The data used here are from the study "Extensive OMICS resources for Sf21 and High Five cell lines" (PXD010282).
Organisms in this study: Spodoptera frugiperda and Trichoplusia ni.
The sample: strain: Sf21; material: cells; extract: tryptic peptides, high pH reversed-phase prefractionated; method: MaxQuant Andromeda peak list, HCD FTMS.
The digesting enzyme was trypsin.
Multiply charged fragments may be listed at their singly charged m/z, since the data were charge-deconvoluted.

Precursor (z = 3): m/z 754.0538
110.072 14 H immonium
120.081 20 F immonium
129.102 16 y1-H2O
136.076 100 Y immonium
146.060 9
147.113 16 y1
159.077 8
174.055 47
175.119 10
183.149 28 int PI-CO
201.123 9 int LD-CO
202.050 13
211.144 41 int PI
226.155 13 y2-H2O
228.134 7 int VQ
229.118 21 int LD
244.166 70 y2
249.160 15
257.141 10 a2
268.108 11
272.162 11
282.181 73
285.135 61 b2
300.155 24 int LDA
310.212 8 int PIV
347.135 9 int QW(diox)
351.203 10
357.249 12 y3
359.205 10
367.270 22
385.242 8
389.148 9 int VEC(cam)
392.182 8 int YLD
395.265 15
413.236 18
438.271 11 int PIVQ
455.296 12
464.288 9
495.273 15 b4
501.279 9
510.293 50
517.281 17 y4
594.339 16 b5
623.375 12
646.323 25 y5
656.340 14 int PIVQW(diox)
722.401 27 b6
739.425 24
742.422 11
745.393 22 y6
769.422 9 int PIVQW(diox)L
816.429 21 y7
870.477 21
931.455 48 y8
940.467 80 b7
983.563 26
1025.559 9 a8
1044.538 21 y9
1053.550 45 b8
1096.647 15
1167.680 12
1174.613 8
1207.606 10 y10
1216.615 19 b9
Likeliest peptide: FHPIVQW(diox)LYLDAVEC(cam)LPK
Estimated probability: 90%
Mods: dioxidation on W7 and carbamidomethylation on C15
Elemental formula: C107H158N24O28S
Calculated monoisotopic mass: 2259.1398 Da
Error: -0.1 ppm
Backbone bonds with an ion: 15 of 17
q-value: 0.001
Protein: E1 ubiquitin-activating enzyme (LOC118269427, A0A2H1X2R9)
Residues: 407-424
Protein's organism: Spodoptera frugiperda
Precursor neutral mass: 2259.140 Da